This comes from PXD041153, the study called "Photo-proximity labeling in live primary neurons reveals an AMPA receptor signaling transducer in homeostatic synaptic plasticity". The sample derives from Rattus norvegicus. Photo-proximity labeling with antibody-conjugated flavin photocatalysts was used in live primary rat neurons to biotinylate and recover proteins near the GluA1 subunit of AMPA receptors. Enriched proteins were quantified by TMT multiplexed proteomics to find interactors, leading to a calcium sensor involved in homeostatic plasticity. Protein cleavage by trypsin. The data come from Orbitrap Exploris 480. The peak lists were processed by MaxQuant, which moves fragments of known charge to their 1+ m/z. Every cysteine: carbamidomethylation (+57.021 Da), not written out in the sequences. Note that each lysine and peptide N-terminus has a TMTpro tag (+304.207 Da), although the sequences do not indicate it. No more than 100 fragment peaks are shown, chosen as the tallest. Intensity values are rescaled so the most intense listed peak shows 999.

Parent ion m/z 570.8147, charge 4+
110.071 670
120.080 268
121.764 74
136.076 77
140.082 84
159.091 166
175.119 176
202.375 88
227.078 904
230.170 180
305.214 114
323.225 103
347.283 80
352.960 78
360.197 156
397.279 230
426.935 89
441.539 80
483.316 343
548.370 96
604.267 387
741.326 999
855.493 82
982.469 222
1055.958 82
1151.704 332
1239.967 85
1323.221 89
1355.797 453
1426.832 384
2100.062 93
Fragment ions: imm H (110.071) | imm F (120.080) | imm W (159.091) | y1 (175.119) | whole tag (305.214) | y3 (360.197) | b3++ (483.316) | y5 (604.267) | y6 (741.326) | y9 (982.469) | b4 (1151.704) | b6 (1355.797) | b7 (1426.832)
Call: LKDWFGALHEDANR (99%)
Modifications: only the fixed ones | Calculated monoisotopic mass: 2279.2308 Da | Precursor error: -0.5 ppm | Explained intensity: 64% | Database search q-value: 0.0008 | Source protein: Testican-1 (Spock1, A0A8I6A6U2) | Protein positions: 246-259 | Measured neutral mass: 2279.230 Da